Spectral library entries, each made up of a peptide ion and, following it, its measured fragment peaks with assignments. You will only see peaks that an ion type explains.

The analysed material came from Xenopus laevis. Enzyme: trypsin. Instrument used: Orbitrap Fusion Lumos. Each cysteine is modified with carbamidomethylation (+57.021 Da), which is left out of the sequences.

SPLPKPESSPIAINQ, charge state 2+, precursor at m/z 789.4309
m/z: 101.071 RelativeIntensity: 6 ann: Imm-Q
m/z: 130.050 RelativeIntensity: 9 ann: y1-NH3
m/z: 147.076 RelativeIntensity: 40 ann: y1
m/z: 157.097 RelativeIntensity: 9 ann: a2
m/z: 157.134 RelativeIntensity: 7 ann: int IA-CO
m/z: 183.149 RelativeIntensity: 7 ann: int PL-CO
m/z: 185.092 RelativeIntensity: 17 ann: b2
m/z: 185.128 RelativeIntensity: 9 ann: int IA
m/z: 211.145 RelativeIntensity: 6 ann: int PL
m/z: 226.155 RelativeIntensity: 23 ann: int PK
m/z: 228.134 RelativeIntensity: 9 ann: int IN
m/z: 243.109 RelativeIntensity: 9 ann: y2-H2O
m/z: 244.093 RelativeIntensity: 45 ann: y2-NH3
m/z: 261.119 RelativeIntensity: 100 ann: y2
m/z: 282.180 RelativeIntensity: 6 ann: int PIA
m/z: 298.176 RelativeIntensity: 18 ann: b3
m/z: 299.173 RelativeIntensity: 11 ann: int AIN
m/z: 357.174 RelativeIntensity: 6 ann: y3-NH3
m/z: 374.204 RelativeIntensity: 9 ann: y3
m/z: 428.217 RelativeIntensity: 6 ann: y4-NH3
m/z: 501.769 RelativeIntensity: 7 ann: b10-H2O(2+)
m/z: 510.773 RelativeIntensity: 22 ann: b10(2+)
m/z: 523.324 RelativeIntensity: 8 ann: b5
m/z: 567.317 RelativeIntensity: 10 ann: b11(2+)
m/z: 602.832 RelativeIntensity: 24 ann: b12(2+)
m/z: 626.316 RelativeIntensity: 8 ann: int PKPESS
m/z: 655.380 RelativeIntensity: 6 ann: y6
m/z: 749.416 RelativeIntensity: 5 ann: b7
m/z: 836.445 RelativeIntensity: 12 ann: b8
m/z: 905.479 RelativeIntensity: 5 ann: b9-H2O
m/z: 923.485 RelativeIntensity: 16 ann: b9
m/z: 1105.624 RelativeIntensity: 6 ann: a11
m/z: 1133.615 RelativeIntensity: 21 ann: b11
m/z: 1204.656 RelativeIntensity: 38 ann: b12
m/z: 1317.737 RelativeIntensity: 30 ann: b13
m/z: 1431.765 RelativeIntensity: 6 ann: b14
Assignment confidence: very strong, 99%

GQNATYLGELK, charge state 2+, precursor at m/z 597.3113
m/z: 101.071 RelativeIntensity: 5 ann: Imm-Q
m/z: 102.055 RelativeIntensity: 4 ann: Imm-E
m/z: 129.102 RelativeIntensity: 14 ann: y1-H2O
m/z: 130.085 RelativeIntensity: 5 ann: y1-NH3
m/z: 136.076 RelativeIntensity: 21 ann: Imm-Y
m/z: 147.113 RelativeIntensity: 12 ann: y1
m/z: 158.092 RelativeIntensity: 12 ann: a2
m/z: 169.061 RelativeIntensity: 46 ann: b2-NH3
m/z: 173.091 RelativeIntensity: 3 ann: int AT
m/z: 186.087 RelativeIntensity: 100 ann: b2
m/z: 260.197 RelativeIntensity: 22 ann: y2
m/z: 265.118 RelativeIntensity: 17 ann: int TY
m/z: 283.104 RelativeIntensity: 9 ann: b3-NH3
m/z: 300.130 RelativeIntensity: 16 ann: b3
m/z: 343.173 RelativeIntensity: 6 ann: a4
m/z: 354.137 RelativeIntensity: 6 ann: b4-NH3
m/z: 371.168 RelativeIntensity: 7 ann: b4
m/z: 446.261 RelativeIntensity: 25 ann: y4
m/z: 559.344 RelativeIntensity: 24 ann: y5
m/z: 722.409 RelativeIntensity: 31 ann: y6
m/z: 823.456 RelativeIntensity: 48 ann: y7
m/z: 894.492 RelativeIntensity: 23 ann: y8
m/z: 990.516 RelativeIntensity: 6 ann: y9-H2O
m/z: 991.507 RelativeIntensity: 8 ann: y9-NH3
m/z: 1008.534 RelativeIntensity: 57 ann: y9
Assignment confidence: very strong, 99%